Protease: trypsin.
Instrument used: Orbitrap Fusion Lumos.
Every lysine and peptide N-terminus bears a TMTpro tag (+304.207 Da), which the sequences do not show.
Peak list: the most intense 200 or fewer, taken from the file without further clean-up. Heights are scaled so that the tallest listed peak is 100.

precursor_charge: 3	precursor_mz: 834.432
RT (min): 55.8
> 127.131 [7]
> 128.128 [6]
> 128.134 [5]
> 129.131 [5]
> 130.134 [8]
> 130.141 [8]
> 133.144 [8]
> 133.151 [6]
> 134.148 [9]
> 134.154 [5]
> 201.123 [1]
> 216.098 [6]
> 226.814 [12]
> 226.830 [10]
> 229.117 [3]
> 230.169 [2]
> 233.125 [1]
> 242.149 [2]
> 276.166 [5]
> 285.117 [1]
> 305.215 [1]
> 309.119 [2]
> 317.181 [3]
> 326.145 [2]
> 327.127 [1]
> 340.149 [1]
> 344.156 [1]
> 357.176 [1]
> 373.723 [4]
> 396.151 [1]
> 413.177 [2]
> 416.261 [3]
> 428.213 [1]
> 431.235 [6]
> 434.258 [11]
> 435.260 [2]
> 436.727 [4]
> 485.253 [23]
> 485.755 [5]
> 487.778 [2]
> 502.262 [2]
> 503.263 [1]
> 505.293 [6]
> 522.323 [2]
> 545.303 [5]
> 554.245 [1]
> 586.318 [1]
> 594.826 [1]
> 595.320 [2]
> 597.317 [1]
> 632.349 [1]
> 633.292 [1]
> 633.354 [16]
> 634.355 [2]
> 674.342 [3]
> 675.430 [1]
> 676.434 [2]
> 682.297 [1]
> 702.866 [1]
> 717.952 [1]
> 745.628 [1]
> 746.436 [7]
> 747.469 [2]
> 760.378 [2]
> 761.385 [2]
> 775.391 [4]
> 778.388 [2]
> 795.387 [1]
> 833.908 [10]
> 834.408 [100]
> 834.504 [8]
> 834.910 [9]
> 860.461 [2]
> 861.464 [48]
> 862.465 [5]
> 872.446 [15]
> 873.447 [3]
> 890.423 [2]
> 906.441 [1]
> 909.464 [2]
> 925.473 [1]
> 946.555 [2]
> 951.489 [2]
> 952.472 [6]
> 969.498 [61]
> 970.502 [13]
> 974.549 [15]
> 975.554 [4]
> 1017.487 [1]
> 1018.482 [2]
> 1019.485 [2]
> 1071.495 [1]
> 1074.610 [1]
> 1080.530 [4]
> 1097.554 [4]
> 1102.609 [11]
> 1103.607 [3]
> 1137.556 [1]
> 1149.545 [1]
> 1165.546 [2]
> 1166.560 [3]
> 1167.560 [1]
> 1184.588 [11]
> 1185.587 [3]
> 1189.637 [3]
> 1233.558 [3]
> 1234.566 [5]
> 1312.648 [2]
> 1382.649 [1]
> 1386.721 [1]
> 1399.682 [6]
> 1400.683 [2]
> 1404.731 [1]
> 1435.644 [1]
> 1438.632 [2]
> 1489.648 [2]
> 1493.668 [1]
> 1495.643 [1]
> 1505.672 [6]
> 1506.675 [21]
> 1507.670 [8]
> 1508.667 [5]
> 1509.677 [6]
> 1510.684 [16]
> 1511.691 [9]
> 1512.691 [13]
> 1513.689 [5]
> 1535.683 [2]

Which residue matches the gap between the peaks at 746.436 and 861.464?
The spacing of 115.028 matches aspartate (D), whose residue mass is 115.027.

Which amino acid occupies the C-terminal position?
Arginine, symbol R.

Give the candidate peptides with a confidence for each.
EAQLDIQSQSQPPTEEQLR - confident

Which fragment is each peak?
| m/z | ion |
|---|---|
| 969.50 | y8 |
| 861.46 | b5 |
| 485.25 | y8(2+) |
| 633.35 | b3 |
| 974.55 | b6 |
| 872.45 | y7 |
| 970.50 | y8 13C |
| 1184.59 | y10 |
| 1102.61 | b7 |
| 434.26 | b1 |
| 134.15 | tag reporter |
| 130.14 | tag reporter |
| 130.13 | tag reporter |
| 133.14 | tag reporter |
| 127.13 | tag reporter |
| 746.44 | b4 |
| 505.29 | b2 |
| 128.13 | tag reporter |
| 1399.68 | y12 |
| 133.15 | tag reporter |
| 952.47 | y8-17 |
| 216.10 | internal QS |
| 862.47 | b5 13C |
| 128.13 | tag reporter |
| 134.15 | tag reporter |
| 485.76 | y8(2+) 13C |
| 545.30 | y4 |
| 129.13 | tag reporter |
| 775.39 | y6 |
| 436.73 | y7(2+) |
| 975.55 | b6 13C |
| 1080.53 | y9-17 |
| 1097.55 | y9 |
| 416.26 | y3 |
| 674.34 | y5 |
| 873.45 | y7 13C |
| 1189.64 | b8 |
| 229.12 | internal LD |
| 1103.61 | b7 13C |
| 1185.59 | y10 13C |
| 946.56 | a6 |
| 242.15 | internal QL |
| 326.15 | internal QSQ-18 |
| 1312.65 | y11 |
| 1400.68 | y12 13C |
| 435.26 | b1 13C |
| 951.49 | y8-18 |
| 634.36 | b3 13C |
| 428.21 | y7-17(2+) |
| 344.16 | internal QSQ |
| 201.12 | internal LD-28 |
| 357.18 | internal QLD |
| 1386.72 | b10-18 |
| 1074.61 | a7 |
| 1404.73 | b10 |
| 305.22 | whole tag |
| 1382.65 | y12-17 |
| 554.25 | internal PPTEE |